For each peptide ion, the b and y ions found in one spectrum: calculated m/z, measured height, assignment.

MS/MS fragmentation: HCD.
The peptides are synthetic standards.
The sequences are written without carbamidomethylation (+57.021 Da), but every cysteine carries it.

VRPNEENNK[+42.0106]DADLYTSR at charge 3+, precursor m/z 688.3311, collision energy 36
175.1190 15 y1
256.1768 37 b2
262.1510 12 y2
363.1987 32 y3
420.2039 1 b7²⁺
467.2725 9 b4
526.2620 58 y4
562.2782 16 b9²⁺
596.3151 20 b5
639.3461 86 y5
655.3102 1 b11²⁺
725.3577 26 b6
754.3730 55 y6
825.4101 69 y7
839.4006 30 b7
904.4083 3 y15²⁺
940.4371 100 y8
953.4435 43 b8
1110.5426 15 y9
1123.5491 3 b9
1224.5854 4 y10
1238.5760 4 b10
1338.6284 1 y11
1424.6400 4 b12

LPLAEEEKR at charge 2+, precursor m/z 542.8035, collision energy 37
175.1190 22 y1
211.1441 42 b2
303.2139 22 y2
324.2282 3 b3
381.1931 5 y6²⁺
395.2653 2 b4
432.2565 8 y3
437.7351 9 y7²⁺
486.2614 51 y8²⁺
561.2991 17 y4
690.3417 28 y5
761.3788 100 y6
874.4629 67 y7
971.5156 18 y8

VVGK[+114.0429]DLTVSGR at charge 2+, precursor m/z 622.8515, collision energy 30
175.1190 4 y1
199.1441 23 b2
232.1404 7 y2
256.1656 4 b3
319.1725 27 y3
418.2408 18 y4
495.2724 25 y8²⁺
498.3035 7 b4
519.2885 33 y5
523.7831 63 y9²⁺
573.3173 32 y10²⁺
613.3304 5 b5
632.3726 31 y6
726.4145 3 b6
747.3995 80 y7
827.4622 4 b7
926.5306 3 b8
989.5374 11 y8
1046.5588 100 y9
1145.6273 4 y10

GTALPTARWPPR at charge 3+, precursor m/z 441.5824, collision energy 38
159.0764 23 b2
175.1190 43 y1
230.1135 2 b3
272.1717 8 y2
369.2245 23 y3
391.7246 5 y6²⁺
490.7749 100 y8²⁺
547.3169 25 y9²⁺
555.3038 18 y4
582.8354 39 y10²⁺
612.3351 5 b7
980.5425 2 y8

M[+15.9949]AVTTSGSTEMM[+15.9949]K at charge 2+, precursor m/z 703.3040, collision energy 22
219.0798 38 b2
318.1482 67 b3
419.1959 14 b4
520.2436 5 b5
742.3110 5 y6
799.3325 24 y7
886.3645 29 y8
987.4122 33 y9
1088.4598 100 y10
1187.5282 24 y11

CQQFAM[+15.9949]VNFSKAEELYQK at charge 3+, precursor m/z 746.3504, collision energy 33
147.1128 29 y1
275.1714 31 y2
289.0965 100 b2
417.1551 43 b3
438.2347 37 y3
504.7717 6 y8²⁺
548.2877 9 y9²⁺
551.3188 19 y4
564.2235 8 b4
621.8219 7 y10²⁺
635.2606 15 b5
678.8433 16 y11²⁺
680.3614 16 y5
728.3776 17 y12²⁺
782.2960 8 b6
801.8953 19 y13²⁺
809.4039 18 y6
837.4138 33 y14²⁺
880.4411 62 y7
910.9480 21 y15²⁺
974.9773 12 y16²⁺
1008.5360 21 y8
1095.5681 34 y9
1242.6365 18 y10
1356.6794 21 y11
1455.7478 7 y12

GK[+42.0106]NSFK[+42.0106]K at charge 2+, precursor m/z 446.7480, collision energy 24
147.1128 23 y1
228.1343 49 b2
317.2183 12 y2
342.1772 5 b3
418.2372 13 y6²⁺
464.2867 10 y3
551.3188 22 y4
665.3617 100 y5
746.3832 4 b6

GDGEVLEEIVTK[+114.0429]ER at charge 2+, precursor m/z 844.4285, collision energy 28
173.0557 3 b2
175.1190 8 y1
230.0771 8 b3
304.1616 16 y2
359.1198 36 b4
458.1881 34 b5
546.2994 22 y3
559.2960 1 y8²⁺
571.2722 21 b6
615.8381 4 y9²⁺
647.3471 66 y4
665.3723 8 y10²⁺
700.3148 15 b7
729.8936 3 y11²⁺
746.4155 76 y5
758.4043 4 y12²⁺
815.9178 2 y13²⁺
829.3574 17 b8
859.4996 53 y6
942.4415 14 b9
988.5422 71 y7
1041.5099 6 b10
1117.5847 100 y8
1142.5576 2 b11
1230.6688 91 y9
1329.7373 19 y10
1384.6954 2 b12
1513.7380 1 b13

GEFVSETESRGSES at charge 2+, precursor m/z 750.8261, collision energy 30
187.0713 22 b2
235.0925 2 y2
334.1397 77 b3
379.1460 1 y4
433.2082 11 b4
520.2402 4 b5
535.2471 4 y5
622.2791 18 y6
649.2828 2 b6
751.3217 52 y7
852.3694 35 y8
981.4120 24 y9
1068.4440 100 y10
1122.5062 4 b10
1167.5125 18 y11
1266.5597 3 b12
1314.5808 5 y12

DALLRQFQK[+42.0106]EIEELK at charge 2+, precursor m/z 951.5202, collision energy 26
147.1128 29 y1
260.1969 46 y2
389.2395 30 y3
518.2820 27 y4
631.3661 27 y5
636.3408 76 b10²⁺
757.4041 49 b12²⁺
821.9254 29 b13²⁺
878.4674 10 b14²⁺
894.0067 100 y14²⁺
930.5142 11 y7
972.5261 13 b8
1058.5729 8 y8
1142.6317 9 b9
1271.6743 57 b10
1384.7583 29 b11
1513.8009 15 b12
1642.8435 35 b13
1755.9276 15 b14